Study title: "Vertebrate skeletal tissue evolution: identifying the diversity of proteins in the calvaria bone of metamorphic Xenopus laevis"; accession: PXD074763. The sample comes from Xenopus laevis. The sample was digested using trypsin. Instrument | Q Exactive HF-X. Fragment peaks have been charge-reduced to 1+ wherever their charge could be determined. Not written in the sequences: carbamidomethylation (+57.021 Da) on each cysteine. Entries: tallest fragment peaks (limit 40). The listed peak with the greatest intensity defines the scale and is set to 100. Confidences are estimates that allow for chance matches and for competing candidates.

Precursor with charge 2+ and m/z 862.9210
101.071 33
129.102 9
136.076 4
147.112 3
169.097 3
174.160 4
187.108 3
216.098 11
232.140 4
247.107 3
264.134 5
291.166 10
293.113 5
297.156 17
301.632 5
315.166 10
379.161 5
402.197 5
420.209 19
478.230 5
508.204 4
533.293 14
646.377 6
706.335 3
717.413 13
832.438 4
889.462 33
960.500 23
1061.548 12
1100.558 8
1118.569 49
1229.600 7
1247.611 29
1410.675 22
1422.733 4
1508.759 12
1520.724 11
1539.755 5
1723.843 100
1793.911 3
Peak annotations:
y1	147.112
y3	291.166
y4	420.209
y5	533.293
y6	646.377
y7	717.413
y8	832.438
y9	889.462
y10	960.500
y11	1061.548
y12	1118.569
y13	1247.611
y14	1410.675
b2	187.108
b3	315.166
b4	478.230
y1-H2O	129.102
y4-H2O	402.197
y12-H2O	1100.558
y13-H2O	1229.600
y15-H2O	1520.724
b2-H2O	169.097
b3-H2O	297.156
int(SQ)	216.098
int(YE)	293.113
int(SQY)	379.161
int(SQYE)	508.204
immonium Q	101.071
immonium Y	136.076
Peptide: VSQYEGTAGDALIEGSK
Confidence: high, 99%
PTMs: none
Elemental formula: C73H117N19O29
Error: +0.6 ppm
Bond coverage: 14 of 16
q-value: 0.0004
Stretches of unproven order: V1-S2, G15-S16